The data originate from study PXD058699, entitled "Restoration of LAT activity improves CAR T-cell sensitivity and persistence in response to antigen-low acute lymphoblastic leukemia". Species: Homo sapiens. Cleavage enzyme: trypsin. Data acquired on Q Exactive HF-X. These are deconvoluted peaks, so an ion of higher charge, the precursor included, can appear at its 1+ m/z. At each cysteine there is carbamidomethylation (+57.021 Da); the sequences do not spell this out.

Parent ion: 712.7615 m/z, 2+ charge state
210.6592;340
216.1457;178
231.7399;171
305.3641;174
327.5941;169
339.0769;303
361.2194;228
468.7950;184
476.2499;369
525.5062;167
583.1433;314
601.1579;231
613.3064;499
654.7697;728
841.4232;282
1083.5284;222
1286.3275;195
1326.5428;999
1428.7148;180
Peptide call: S(+79.97)PT(+79.97)ENM(+15.99)LATER [uncertain]; S(+79.97)PTENM(+15.99)LAT(+79.97)ER [outside chance]
Annotated peaks for the leading candidate: 476.2499 (y4)